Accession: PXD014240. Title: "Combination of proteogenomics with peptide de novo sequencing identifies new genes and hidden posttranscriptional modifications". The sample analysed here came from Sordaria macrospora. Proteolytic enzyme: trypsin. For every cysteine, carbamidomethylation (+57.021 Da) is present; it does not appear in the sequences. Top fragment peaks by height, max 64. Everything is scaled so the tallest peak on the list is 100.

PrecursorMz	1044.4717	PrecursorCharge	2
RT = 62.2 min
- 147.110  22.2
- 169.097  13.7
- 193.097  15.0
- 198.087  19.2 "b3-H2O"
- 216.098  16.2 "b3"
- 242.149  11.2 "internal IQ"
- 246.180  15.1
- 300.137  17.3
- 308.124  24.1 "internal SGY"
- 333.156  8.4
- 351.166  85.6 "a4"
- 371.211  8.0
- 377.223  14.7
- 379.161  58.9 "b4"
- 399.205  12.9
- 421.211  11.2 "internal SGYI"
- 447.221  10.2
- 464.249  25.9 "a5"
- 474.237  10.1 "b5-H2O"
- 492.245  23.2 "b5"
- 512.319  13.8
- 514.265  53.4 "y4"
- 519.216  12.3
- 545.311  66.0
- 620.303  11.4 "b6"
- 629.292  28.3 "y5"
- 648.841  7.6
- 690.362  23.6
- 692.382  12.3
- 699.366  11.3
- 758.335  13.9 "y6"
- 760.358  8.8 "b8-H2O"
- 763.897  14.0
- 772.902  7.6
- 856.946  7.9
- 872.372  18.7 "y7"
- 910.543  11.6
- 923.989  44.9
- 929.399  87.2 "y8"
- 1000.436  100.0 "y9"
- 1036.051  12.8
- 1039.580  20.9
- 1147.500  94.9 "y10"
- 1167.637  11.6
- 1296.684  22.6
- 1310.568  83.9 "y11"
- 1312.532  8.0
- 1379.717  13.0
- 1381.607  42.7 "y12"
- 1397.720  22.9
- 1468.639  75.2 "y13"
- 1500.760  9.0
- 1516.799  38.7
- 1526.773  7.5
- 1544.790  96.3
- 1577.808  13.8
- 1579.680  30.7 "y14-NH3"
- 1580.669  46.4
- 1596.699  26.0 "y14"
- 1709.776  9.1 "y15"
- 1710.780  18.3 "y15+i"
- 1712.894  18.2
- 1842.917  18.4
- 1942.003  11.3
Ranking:
1. ASGYIQSAYFAGNEDYGFK (confidence 0.99)
Elemental formula: C96H130N22O31; Monoisotopic mass: 2086.9272 Da; Mass error: +0.8 ppm; Intensity explained: 57%; Backbone bonds with an ion: 13 of 18; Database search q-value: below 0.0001; From protein: Amine oxidase (SMACR_05665, A0A8S8ZLH3); Protein positions: 546-564; Observed mass: 2086.929 Da
Looks chimeric with: IELRPTSIEQETFPAMVK, charge 2, m/z 1045.05; its peaks: y2 246.180, y3 377.223, b4 512.319, y5 545.311, y6 692.382, b9 1039.580, b10 1167.637, b11 1296.684, b12 1397.720, b13 1544.790, b15 1712.894